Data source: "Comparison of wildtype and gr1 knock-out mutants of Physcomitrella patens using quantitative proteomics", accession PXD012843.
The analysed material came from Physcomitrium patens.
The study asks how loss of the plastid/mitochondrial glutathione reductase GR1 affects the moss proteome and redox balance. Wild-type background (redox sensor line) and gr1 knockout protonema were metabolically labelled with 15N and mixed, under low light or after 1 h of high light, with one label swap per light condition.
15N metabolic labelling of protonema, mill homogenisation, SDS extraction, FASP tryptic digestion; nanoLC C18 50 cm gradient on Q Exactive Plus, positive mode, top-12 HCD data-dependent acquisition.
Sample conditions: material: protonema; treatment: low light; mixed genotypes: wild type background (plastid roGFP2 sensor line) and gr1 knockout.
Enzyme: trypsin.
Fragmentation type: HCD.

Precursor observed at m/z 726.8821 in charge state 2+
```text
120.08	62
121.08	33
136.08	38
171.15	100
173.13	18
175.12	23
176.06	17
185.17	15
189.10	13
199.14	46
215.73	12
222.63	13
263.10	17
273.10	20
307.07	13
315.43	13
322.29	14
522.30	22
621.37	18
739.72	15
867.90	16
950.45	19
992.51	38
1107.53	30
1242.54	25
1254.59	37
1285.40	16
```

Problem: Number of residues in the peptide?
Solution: It has 13 residues.

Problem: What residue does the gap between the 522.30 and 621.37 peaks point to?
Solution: The gap is 99.07, which matches valine (V), residue mass 99.07.

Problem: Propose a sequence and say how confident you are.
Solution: VVFDGGEQVSFLR 0.99

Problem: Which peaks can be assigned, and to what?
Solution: 120.08 immonium F, 171.15 a2, 175.12 y1, 199.14 b2, 263.10 FD internal, 522.30 y4, 621.37 y5, 992.51 y9, 1107.53 y10, 1254.59 y11